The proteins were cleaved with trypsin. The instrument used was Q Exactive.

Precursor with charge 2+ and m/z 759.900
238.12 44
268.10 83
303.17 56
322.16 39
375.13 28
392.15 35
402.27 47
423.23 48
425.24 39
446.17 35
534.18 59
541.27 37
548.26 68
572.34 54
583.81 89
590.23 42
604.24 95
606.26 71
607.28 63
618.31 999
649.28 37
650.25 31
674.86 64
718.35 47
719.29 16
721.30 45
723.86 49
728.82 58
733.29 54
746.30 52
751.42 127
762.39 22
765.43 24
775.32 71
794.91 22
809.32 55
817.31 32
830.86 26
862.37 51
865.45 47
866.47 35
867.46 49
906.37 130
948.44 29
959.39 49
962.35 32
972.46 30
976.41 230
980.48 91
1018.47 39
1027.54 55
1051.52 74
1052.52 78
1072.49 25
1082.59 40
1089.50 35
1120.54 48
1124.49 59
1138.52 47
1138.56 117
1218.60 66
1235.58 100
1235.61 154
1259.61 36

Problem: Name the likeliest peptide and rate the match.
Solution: LGIPSADNYWAAIK
Conf.: 99%

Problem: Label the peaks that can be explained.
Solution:
* 402.27 = y4
* 618.31 = y11(2+)
* 674.86 = y12(2+)
* 751.42 = y6
* 865.45 = y7
* 980.48 = y8
* 1051.52 = y9
* 1052.52 = y9 isotope
* 1120.54 = y10-H2O
* 1138.56 = y10
* 1218.60 = y11-NH3
* 1235.61 = y11
* 1259.61 = b12